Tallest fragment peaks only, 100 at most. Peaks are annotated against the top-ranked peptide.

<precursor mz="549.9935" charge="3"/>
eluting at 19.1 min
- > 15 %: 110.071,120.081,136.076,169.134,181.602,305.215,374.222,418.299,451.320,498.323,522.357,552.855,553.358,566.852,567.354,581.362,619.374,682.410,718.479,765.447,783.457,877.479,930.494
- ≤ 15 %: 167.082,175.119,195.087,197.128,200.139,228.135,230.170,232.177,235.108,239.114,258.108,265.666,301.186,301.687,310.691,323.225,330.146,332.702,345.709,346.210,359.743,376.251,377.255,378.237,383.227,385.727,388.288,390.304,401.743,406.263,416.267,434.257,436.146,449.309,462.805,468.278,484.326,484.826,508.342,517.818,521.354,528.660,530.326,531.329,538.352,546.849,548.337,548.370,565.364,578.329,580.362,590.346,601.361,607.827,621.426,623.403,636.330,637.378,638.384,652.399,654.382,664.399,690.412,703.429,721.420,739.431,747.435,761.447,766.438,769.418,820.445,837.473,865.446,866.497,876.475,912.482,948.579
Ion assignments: {"y1 +K(+304.21)": 451.320, "y2 +A": 522.357, "y3 +V": 621.426, "y4 +P": 718.479, "y4++": 359.743, "b1 +(+304.21)-L": 418.299, "b2 +Y": 581.362, "b3 +T": 682.410, "b4 +T": 783.457, "b5 +M(+15.99)": 930.494, "b3-H2O": 664.399, "b4-H2O": 765.447, "b5-CH4SO": 866.497, "b5-H2O": 912.482, "a1": 390.304, "parent-CH4SO+++": 528.660, "immonium Y": 136.076, "intact tag": 305.215}
ID: (+304.21)-LYTTM(+15.99)PVAK(+304.21)
Assignment confidence: 99%
Competing matches: -
PTMs: a TMTpro tag on the N-terminus, oxidation on M5 and a TMTpro tag on K9
Calculated monoisotopic mass: 1646.9563 Da
Precursor mass error: +1.5 ppm
Intensity explained: 39%
Bonds covered: 8 of 8
Protein match: Eukaryotic translation initiation factor 3 subunit L (Eif3l, Q8QZY1)
Protein positions: 466-474
Taxon: Mus musculus
Measured neutral mass: 1646.959 Da
Probable second peptide in the scan: (+304.21)-AATAAADFTAK(+304.21), charge 3, m/z 549.32; its peaks: b3 548.337, b4 619.374, y3 623.403, b5 690.412, b6 761.447, b7 876.475

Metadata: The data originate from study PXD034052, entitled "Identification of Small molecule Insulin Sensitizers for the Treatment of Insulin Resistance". The sample was sourced from Mus musculus. Sample details: multiplex: pooled TMTpro-16plex channels of mixed experimental conditions. Digestion of the proteins employed trypsin. Run on Orbitrap Eclipse, fragmented with HCD.